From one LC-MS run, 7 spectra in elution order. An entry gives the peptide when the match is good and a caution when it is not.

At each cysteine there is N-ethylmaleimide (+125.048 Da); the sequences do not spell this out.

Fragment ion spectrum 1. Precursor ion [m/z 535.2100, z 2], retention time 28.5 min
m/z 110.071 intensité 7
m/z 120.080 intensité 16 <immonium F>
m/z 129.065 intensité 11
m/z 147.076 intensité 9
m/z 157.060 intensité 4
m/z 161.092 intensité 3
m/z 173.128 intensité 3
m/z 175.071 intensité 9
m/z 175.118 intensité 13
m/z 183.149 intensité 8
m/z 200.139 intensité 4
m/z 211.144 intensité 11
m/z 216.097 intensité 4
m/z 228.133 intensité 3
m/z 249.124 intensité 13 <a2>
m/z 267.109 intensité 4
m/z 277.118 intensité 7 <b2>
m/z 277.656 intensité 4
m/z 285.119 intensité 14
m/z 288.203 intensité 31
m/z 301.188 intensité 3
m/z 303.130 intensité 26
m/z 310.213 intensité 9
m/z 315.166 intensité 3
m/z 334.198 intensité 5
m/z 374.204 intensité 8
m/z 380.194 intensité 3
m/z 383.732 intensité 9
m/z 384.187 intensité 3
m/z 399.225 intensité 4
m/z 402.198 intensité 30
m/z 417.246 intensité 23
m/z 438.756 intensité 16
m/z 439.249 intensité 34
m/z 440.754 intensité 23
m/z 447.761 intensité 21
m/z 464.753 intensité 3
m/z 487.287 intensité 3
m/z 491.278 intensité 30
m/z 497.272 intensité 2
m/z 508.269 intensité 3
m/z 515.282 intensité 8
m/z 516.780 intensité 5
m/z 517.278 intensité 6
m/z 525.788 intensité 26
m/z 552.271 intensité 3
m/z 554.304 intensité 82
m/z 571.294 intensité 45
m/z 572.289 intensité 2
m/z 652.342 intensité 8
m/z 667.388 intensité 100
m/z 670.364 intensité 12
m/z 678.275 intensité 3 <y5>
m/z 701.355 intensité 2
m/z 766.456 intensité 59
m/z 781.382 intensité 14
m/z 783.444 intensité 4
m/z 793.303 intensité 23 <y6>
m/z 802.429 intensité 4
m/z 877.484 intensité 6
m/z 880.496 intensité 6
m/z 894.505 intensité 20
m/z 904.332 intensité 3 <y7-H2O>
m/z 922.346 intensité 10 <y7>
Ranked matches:
1. FEDCTSDK (0.55)
Probably co-isolated: SSQVLHELR (2+, m/z 534.79): b2 175.071, y1 175.118, y2 288.203, b3 303.130, b4 402.198, y3 417.246, b5 515.282, y4 554.304, b6 652.342, y5 667.388, y6 766.456, b7 781.382

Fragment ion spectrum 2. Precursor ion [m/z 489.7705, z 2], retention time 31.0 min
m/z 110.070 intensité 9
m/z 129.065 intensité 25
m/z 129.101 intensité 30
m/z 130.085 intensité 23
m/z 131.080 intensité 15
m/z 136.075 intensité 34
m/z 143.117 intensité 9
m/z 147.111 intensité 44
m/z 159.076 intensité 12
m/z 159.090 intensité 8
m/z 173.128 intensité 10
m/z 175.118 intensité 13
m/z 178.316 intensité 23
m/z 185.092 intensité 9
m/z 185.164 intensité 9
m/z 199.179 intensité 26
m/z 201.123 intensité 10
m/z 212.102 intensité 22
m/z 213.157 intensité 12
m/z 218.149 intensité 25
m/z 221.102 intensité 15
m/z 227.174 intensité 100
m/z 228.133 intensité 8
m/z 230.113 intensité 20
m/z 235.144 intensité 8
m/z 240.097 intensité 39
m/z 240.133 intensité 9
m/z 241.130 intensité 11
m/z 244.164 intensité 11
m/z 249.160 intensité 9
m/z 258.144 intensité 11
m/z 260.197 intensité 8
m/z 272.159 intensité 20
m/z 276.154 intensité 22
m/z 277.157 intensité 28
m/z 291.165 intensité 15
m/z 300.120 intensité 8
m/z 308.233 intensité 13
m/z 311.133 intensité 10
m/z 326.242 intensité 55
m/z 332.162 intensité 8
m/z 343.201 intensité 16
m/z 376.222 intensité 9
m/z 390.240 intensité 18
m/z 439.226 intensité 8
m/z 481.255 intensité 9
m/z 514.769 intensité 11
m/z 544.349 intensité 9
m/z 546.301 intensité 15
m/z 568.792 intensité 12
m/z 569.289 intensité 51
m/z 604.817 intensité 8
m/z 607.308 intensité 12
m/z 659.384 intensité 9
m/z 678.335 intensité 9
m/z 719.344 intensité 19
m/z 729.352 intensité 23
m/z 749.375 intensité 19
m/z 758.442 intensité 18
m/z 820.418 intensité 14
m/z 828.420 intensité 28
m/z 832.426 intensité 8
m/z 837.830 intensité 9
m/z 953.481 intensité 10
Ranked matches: not identified

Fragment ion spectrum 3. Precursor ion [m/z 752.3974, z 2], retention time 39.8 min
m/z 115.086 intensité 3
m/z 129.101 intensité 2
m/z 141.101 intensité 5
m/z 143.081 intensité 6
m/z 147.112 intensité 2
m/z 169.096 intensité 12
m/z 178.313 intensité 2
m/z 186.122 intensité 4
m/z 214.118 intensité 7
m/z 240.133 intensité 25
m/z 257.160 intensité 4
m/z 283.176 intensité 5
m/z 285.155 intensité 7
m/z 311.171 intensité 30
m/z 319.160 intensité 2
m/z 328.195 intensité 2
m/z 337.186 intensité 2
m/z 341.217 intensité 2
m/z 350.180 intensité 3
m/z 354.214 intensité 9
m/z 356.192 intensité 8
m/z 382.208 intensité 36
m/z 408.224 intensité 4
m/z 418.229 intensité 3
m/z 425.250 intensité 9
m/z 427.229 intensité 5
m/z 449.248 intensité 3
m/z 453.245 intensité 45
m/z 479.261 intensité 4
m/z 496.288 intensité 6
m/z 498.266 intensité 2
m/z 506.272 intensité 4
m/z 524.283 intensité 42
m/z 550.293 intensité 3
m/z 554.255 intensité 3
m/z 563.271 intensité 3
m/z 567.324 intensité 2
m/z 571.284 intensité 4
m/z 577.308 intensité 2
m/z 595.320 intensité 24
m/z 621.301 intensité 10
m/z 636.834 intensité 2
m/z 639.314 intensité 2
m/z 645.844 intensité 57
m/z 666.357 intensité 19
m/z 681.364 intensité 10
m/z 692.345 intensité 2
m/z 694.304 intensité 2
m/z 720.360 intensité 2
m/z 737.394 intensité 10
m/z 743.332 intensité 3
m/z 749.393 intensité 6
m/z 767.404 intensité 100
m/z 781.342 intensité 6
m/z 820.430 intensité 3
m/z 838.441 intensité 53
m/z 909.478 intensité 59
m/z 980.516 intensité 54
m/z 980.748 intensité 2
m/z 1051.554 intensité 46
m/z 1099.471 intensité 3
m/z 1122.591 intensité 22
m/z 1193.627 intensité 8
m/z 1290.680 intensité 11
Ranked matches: unidentified

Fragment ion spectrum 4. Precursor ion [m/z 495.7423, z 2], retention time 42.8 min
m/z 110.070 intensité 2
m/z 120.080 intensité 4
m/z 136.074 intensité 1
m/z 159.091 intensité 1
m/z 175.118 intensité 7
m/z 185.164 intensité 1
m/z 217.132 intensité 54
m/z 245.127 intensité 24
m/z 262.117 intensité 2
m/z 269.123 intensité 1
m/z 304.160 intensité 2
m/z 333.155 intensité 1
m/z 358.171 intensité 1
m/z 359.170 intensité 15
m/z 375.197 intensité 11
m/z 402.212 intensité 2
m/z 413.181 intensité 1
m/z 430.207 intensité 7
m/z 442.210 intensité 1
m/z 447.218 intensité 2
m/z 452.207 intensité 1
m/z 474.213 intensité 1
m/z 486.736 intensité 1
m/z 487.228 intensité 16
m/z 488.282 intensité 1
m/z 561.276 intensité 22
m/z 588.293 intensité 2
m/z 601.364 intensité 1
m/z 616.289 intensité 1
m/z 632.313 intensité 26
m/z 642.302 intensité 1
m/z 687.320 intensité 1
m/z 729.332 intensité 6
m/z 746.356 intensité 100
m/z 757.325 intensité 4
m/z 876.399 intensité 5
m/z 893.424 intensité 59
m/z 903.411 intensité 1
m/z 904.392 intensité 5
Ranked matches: unassigned

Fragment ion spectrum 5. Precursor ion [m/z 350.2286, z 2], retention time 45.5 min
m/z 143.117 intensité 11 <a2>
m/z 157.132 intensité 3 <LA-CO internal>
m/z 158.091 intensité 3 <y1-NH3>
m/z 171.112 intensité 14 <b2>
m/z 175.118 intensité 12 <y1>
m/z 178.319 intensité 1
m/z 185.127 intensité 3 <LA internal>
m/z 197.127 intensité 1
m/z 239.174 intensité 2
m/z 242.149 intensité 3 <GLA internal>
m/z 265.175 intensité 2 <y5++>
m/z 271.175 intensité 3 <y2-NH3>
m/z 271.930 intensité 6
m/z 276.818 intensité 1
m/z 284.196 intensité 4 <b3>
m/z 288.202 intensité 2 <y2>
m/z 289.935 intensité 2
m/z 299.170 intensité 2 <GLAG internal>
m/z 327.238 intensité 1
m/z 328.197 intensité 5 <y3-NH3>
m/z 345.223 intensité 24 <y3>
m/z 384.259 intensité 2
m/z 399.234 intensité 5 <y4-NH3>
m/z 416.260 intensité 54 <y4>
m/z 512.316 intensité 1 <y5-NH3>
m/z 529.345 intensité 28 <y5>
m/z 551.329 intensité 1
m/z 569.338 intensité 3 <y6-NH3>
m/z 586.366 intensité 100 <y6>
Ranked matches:
1. LGLAGIR (0.35)
2. LGIAGIR (0.35)
3. LGLAGLR (0.20)
Mass alone cannot separate the I and L versions.

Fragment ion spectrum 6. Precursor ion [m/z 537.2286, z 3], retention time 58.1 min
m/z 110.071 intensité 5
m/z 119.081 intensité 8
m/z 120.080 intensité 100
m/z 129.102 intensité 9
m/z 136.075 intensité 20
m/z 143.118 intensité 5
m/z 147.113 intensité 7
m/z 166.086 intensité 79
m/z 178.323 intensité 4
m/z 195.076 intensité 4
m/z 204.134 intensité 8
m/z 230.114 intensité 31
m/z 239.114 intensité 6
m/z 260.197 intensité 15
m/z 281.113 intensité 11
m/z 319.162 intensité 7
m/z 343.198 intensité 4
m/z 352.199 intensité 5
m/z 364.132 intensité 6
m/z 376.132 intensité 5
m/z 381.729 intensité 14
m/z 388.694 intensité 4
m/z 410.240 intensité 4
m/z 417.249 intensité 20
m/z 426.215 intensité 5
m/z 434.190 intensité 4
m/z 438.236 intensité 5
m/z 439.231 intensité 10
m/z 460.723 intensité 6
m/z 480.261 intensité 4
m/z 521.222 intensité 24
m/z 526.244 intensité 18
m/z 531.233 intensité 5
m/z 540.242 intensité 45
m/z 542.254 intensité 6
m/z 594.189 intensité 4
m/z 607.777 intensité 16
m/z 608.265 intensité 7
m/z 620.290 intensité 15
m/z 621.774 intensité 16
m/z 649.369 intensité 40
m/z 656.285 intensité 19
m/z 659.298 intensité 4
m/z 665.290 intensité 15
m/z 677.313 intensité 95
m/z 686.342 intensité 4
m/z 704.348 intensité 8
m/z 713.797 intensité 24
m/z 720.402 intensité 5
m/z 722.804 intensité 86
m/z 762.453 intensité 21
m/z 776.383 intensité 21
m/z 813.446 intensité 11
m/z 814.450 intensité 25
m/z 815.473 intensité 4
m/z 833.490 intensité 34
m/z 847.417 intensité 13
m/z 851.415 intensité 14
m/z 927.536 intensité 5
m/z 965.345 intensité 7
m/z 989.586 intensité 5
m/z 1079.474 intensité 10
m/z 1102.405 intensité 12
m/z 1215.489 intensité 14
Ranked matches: not identified
Part of the spectrum fits: THLSPILAVGVSDDGK (3+, m/z 536.96): y1 147.113, y2 204.134, b2 239.114, y3 319.162, b3 352.199, y4 434.190, b4 439.231, y5 521.222, y6 620.290, b6 649.369, y7 677.313, b7 762.453, y8 776.383, b8 833.490, y9 847.417

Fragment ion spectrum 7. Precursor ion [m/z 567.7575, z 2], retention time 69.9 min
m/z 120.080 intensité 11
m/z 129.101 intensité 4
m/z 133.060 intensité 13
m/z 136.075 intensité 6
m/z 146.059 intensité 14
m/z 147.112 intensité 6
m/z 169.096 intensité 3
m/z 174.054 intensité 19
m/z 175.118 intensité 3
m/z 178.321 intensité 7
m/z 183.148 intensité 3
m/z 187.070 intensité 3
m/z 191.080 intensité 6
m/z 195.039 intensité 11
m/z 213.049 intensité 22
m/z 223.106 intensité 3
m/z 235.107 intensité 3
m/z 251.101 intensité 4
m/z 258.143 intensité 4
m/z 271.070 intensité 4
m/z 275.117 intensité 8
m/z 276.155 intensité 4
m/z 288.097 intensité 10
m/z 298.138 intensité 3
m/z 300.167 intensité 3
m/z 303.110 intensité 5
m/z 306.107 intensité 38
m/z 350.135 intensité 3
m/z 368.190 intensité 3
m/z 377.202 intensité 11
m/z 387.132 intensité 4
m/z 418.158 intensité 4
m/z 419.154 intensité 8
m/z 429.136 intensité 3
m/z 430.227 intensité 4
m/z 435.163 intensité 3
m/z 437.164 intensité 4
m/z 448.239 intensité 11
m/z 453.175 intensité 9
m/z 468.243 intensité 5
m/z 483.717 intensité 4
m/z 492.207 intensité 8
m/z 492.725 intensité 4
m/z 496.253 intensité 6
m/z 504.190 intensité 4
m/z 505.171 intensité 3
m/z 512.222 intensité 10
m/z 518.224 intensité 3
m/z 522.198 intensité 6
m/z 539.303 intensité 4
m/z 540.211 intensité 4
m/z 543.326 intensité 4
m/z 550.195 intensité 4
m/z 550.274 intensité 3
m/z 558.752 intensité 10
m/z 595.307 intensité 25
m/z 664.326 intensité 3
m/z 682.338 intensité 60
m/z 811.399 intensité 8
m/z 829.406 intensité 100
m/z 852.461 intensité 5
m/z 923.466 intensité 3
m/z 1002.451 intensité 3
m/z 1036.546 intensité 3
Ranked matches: unknown

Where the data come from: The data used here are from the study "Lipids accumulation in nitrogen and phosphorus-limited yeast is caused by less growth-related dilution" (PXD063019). Species listed for the study: Yarrowia lipolytica and Rhodotorula toruloides. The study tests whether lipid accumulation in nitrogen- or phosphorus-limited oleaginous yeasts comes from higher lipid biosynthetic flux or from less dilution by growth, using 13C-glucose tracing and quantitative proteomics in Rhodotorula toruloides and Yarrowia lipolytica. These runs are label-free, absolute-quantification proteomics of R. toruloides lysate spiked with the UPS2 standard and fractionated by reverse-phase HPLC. Recorded for this sample: strain: IFO0880; material: cells; method: label-free data-dependent acquisition, Orbitrap Fusion Lumos. Proteolytic enzyme: trypsin. Fragmentation type: HCD.